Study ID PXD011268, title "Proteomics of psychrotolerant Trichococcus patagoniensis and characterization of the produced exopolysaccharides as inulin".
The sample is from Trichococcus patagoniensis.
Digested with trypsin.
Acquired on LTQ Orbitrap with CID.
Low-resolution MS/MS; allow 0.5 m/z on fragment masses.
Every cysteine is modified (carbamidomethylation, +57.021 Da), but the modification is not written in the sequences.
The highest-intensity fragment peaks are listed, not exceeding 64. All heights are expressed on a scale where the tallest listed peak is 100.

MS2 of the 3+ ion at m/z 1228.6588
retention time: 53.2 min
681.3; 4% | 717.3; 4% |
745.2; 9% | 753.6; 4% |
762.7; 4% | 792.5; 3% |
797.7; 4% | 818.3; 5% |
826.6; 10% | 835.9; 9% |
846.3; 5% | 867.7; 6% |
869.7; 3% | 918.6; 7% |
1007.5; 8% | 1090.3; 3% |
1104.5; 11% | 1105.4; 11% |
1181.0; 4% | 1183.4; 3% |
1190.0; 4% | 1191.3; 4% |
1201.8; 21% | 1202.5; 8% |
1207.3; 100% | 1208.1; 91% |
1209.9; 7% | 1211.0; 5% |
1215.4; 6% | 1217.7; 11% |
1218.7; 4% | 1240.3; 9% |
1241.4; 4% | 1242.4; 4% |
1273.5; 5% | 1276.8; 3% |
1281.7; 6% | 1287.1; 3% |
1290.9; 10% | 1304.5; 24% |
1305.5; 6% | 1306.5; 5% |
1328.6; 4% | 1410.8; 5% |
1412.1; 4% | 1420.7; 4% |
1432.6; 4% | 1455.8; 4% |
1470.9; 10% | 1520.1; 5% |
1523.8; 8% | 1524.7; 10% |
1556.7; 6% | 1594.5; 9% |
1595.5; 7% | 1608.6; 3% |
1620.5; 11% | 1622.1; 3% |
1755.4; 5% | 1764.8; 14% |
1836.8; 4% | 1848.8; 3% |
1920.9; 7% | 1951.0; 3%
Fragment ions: y6+ at 745.2 | y7+ +T at 846.3 | y10+ +GSN at 1104.5 | y11+ +L at 1217.7 | y12+ +S at 1304.5 | y13+ +K at 1432.6 | y15+ +TS at 1620.5 | y17+ +DI at 1848.8 | y23++ at 1201.8 | b17+ at 1523.8 | b18+ +A at 1594.5 | b19++ +G at 826.6 | b20+ +I at 1764.8 | b21++ +A at 918.6 | b22+ +D at 1951.0 | b28++ at 1290.9 | b37++ at 1755.4 | y11+ 13C at 1218.7 | y12+ 13C at 1305.5 | b18+ 13C at 1595.5
Proposed peptide: SGSGVSAGGPVRAVVELAGIADITSKSLGSNTPINM[+15.9949]VR
P(correct): 90%
Modified residues: oxidation on M36 | Calculated monoisotopic mass: 3682.9312 Da | Error: +6.3 ppm | Share of listed intensity explained: 31% | Bond coverage: 15 of 37 | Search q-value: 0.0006 | Protein: Small ribosomal subunit protein uS5 (rpsE, A0A2T5IP79) | Protein positions: 101-138 | Neutral mass: 3682.955 Da